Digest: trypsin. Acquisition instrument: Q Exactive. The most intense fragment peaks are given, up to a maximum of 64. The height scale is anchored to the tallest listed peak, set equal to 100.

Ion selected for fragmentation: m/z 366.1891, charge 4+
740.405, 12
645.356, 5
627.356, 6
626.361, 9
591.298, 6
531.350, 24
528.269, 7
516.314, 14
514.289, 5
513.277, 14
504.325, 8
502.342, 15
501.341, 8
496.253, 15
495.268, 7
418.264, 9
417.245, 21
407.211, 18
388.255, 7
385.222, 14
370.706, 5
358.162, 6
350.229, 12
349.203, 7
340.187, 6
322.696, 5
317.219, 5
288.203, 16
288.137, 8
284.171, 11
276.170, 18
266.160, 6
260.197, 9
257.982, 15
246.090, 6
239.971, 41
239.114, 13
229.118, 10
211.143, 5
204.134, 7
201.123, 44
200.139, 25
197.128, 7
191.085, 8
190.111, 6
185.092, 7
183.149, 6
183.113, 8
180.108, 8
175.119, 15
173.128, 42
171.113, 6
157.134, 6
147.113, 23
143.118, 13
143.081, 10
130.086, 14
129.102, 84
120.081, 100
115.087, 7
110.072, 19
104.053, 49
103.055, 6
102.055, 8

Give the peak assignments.
147.113 -> y1, 284.171 -> y2, 385.222 -> y3, 513.277 -> y4, 626.361 -> y5, 740.405 -> y6, 370.706 -> y6(2+), 528.269 -> y9(2+), 276.170 -> b2, 407.211 -> b3, 591.298 -> b5, 129.102 -> y1-18, 130.086 -> y1-17, 266.160 -> y2-18, 495.268 -> y4-18, 496.253 -> y4-17, 104.053 -> M immonium, 110.072 -> H immonium, 120.081 -> F immonium

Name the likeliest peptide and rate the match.
FKMPSMNIQTHK, near certain, 99%

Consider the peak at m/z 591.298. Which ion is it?
The identity of the m/z 591.298 peak is b5: the first 5 residues (FKMPS), charge 1+.

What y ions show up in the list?
y1, y2, y3, y4, y5, y6 and y9.

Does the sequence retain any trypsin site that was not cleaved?
Yes, 1: after K2.